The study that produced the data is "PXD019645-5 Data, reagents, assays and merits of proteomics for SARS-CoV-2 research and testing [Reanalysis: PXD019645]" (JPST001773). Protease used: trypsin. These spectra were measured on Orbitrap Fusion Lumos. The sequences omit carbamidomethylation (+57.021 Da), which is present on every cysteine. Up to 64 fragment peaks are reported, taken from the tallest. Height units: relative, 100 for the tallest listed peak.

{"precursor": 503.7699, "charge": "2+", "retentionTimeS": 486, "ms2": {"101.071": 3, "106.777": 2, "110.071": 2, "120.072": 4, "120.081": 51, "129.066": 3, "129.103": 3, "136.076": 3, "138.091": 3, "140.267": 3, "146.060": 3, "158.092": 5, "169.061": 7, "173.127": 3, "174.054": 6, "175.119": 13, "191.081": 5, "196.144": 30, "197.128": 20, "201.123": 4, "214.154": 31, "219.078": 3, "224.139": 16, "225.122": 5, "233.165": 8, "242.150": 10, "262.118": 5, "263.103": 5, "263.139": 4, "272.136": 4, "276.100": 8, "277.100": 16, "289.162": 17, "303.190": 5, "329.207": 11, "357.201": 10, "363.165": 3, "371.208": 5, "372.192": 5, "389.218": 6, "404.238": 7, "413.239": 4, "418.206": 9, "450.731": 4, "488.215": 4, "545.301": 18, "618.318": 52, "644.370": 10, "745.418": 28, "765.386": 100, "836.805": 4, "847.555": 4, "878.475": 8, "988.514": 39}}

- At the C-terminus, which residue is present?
  Arginine, written R.

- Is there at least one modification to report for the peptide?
  No, none to report.

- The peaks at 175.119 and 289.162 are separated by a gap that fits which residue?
  Taking the difference yields 114.043, in agreement with asparagine (N), residue mass 114.043.

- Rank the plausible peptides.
  QLFLSENR, probability 99%

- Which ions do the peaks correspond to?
  101.07 a1 | 120.08 imm. F | 158.09 y1-NH3 | 173.13 int. LS-CO | 175.12 y1 | 201.12 int. LS | 214.15 a2 | 224.14 b2-H2O | 225.12 b2-NH3 | 242.15 b2 | 272.14 y2-NH3 | 289.16 y2 | 371.21 b3-H2O | 372.19 b3-NH3 | 389.22 b3 | 418.21 y3 | 488.22 y4-NH3 | 618.32 y5 | 765.39 y6 | 878.48 y7

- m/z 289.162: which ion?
  Peak at m/z 289.162, assigned y2: the last 2 residues (NR), charge 1+.

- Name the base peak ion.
  m/z 765.386 corresponds to y6, i.e. the last 6 residues (FLSENR), charge 1+.